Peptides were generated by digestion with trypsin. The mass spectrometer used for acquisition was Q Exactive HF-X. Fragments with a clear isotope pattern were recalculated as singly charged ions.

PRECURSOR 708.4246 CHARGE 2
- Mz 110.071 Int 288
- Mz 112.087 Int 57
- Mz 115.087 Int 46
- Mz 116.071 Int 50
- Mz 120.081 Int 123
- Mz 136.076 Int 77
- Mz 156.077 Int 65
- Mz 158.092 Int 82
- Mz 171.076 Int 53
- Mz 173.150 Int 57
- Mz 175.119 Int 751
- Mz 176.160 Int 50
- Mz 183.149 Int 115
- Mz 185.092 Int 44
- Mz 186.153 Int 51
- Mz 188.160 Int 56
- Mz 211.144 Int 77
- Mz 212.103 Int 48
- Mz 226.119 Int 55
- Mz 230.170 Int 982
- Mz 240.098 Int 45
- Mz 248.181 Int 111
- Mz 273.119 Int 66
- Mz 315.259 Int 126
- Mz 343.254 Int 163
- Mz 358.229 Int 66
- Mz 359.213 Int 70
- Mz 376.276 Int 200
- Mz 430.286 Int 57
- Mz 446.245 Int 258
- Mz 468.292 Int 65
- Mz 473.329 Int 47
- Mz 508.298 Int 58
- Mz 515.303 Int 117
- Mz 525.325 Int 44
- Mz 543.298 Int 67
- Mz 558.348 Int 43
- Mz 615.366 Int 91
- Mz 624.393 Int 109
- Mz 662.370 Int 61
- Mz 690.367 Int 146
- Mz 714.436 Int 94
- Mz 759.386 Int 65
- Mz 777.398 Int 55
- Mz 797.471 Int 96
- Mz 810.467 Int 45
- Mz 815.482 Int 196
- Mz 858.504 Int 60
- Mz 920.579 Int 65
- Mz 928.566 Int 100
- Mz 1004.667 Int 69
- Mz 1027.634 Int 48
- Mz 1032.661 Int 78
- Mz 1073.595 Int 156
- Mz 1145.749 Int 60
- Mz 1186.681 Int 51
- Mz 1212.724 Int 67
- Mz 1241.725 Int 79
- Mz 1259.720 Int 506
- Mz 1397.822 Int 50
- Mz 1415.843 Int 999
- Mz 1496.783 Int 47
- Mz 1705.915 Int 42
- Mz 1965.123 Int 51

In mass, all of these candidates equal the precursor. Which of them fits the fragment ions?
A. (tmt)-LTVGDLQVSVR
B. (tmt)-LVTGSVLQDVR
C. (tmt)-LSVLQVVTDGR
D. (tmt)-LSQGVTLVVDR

Result: D, (tmt)-LSQGVTLVVDR. Ion types: b and y; matched: 4 for A, 5 for B, 5 for C and 12 for D.

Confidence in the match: 0.99
Fragment annotation:
* 1415.84 = p
* 230.17 = whole tag
* 175.12 = y1
* 815.48 = b6
* 343.25 = b1
* 1073.60 = y10
* 315.26 = a1
* 928.57 = b7
* 797.47 = b6-H2O
* 714.44 = b5
* 615.37 = b4
* 158.09 = y1-NH3
* 1241.73 = b10
* 273.12 = y2-NH3
* 858.50 = y8
* 430.29 = b2
* 112.09 = imm(R-NH3)
* 1027.63 = b8
* 558.35 = b3